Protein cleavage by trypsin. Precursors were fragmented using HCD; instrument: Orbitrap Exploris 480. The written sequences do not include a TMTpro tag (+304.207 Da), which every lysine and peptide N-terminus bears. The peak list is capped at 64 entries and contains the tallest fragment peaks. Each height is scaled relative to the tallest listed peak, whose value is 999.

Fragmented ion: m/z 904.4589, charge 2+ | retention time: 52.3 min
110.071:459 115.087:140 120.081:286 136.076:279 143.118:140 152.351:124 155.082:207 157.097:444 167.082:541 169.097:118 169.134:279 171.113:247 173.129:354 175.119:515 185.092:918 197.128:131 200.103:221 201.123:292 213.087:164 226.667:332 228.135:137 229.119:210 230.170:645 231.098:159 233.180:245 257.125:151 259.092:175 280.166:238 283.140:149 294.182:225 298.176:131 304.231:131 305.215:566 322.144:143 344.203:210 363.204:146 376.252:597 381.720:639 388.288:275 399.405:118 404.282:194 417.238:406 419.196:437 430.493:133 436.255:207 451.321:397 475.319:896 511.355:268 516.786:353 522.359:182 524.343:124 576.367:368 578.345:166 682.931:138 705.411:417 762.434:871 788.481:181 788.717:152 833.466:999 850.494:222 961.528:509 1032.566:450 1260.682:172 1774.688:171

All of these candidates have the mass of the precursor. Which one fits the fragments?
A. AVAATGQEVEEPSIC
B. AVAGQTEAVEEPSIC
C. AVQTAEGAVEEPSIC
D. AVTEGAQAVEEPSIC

Answer: D
The b and y ion matches total 6 for A, 7 for B, 7 for C and 11 for D.

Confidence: 0.99
Explained peaks: 257.125 int(GAQ) | 280.166 int(PSI-H2O) | 298.176 int(PSI) | 305.215 intact tag | 322.144 y3 | 376.252 b1 | 419.196 y4 | 475.319 b2 | 576.367 b3 | 705.411 b4 | 762.434 b5 | 833.466 b6 | 961.528 b7 | 1032.566 b8 | 1260.682 b10